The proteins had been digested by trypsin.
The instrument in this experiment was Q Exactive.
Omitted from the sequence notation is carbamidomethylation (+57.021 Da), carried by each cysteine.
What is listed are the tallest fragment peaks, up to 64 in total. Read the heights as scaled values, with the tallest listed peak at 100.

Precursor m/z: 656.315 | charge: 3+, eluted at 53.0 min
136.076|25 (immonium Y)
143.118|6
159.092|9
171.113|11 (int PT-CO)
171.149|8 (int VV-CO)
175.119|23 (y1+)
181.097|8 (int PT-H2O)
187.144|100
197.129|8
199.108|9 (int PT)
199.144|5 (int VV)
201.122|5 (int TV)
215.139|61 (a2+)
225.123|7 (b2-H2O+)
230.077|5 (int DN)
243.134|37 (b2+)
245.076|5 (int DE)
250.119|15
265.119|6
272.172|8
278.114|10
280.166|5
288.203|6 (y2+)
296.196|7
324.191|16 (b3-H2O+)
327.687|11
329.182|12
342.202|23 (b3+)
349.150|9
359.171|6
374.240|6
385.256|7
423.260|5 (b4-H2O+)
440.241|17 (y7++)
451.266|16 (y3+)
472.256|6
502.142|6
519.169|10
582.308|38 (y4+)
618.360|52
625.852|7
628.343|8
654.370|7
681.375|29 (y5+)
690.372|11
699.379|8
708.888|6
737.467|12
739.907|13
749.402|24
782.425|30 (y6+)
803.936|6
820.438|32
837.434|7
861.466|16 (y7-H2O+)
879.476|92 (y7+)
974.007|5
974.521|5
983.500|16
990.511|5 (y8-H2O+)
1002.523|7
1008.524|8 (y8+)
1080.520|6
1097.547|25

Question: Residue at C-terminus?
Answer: Arginine (R).

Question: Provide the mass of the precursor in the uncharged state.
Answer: That works out to 1965.923 Da: (m/z − 1.00728) × 3.

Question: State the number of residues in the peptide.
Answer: Residue count: 17.

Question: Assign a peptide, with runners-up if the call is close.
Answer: ELVVSSDNDEPTVMYLR (90%)

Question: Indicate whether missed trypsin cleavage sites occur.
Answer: Missed cleavages: none.

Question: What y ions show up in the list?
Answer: y1, y2, y3, y4, y5, y6, y7 and y8.